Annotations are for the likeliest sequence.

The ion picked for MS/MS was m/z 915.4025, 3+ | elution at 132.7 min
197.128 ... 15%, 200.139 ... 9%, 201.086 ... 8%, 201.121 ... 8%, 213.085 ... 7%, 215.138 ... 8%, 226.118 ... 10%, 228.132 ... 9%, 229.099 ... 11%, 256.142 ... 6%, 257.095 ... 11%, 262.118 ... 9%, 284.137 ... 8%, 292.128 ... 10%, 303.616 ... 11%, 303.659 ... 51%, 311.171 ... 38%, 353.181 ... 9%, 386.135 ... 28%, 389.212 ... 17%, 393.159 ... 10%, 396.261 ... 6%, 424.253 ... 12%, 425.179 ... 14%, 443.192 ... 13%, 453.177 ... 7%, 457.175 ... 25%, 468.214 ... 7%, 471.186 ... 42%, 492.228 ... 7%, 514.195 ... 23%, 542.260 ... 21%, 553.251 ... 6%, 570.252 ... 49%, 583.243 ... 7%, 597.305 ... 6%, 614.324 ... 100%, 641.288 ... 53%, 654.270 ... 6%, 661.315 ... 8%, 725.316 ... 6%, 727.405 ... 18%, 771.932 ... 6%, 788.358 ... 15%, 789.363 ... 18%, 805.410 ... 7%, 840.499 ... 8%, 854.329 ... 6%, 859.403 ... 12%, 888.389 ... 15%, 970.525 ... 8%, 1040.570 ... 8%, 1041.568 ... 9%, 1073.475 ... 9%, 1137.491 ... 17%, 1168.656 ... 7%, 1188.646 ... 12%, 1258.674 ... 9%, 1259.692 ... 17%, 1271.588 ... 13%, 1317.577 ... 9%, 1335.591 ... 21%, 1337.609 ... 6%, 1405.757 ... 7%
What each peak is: a2 at 229.10, b2 at 257.10, y5 2+ at 292.13, b3 at 386.14, b4 at 457.18, b5 at 514.20, y5 at 583.24, y6 at 654.27, y7-CH4SO at 661.32, y7 at 725.32, b8 at 888.39, y10 at 1137.49, y12-CH4SO at 1271.59, y12-H2O at 1317.58, y12 at 1335.59
Putative IDs:
- C(+39.99)LEAGINFMVYQPTPWEAASDSM(+15.99)K, probability 0.40
Neutral mass: 2743.186 Da

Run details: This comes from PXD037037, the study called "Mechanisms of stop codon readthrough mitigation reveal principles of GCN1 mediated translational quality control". Species listed for the study: Caenorhabditis elegans and Homo sapiens. Peptides were produced with trypsin as the protease. Acquisition: HCD on Q Exactive HF.